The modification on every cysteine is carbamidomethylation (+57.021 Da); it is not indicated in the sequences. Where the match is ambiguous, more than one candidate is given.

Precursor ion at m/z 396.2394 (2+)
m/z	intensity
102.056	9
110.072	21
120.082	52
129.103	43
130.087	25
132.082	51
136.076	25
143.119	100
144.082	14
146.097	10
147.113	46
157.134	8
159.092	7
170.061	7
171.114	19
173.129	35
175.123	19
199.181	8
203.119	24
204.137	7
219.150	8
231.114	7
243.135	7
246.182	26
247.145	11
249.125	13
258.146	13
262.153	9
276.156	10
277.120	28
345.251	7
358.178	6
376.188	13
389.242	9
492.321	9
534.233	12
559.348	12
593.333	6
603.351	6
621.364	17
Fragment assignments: 102.06 -> immonium E, 120.08 -> immonium F, 129.10 -> y1-H2O, 130.09 -> y1-NH3, 143.12 -> a2, 147.11 -> y1, 171.11 -> b2, 219.15 -> internal FV-CO, 243.14 -> internal LE, 246.18 -> y2, 247.15 -> internal FV, 249.13 -> internal EF-CO, 277.12 -> internal EF, 345.25 -> y3, 358.18 -> internal EFV-H2O, 376.19 -> internal EFV, 492.32 -> y4, 603.35 -> y5-H2O, 621.36 -> y5
Matches: {"GLEFVVK": 0.99}
Modifications: none
Bonds covered: 5 of 6
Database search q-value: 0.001
From protein: Prb1p (PRB1, Q59Z57)
Residues: 273-279
Protein's organism: Candida albicans
Measured neutral mass: 790.464 Da
Order not fixed by the main ion series: G1-L2

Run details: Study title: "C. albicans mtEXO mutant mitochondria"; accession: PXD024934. The analysed material came from Candida albicans. Sample details: material: isolated mitochondria; extract: FASP trypsin digest. The enzyme used for digestion was trypsin. The fragmentation method was HCD, and the measurements were made on LTQ Orbitrap Elite.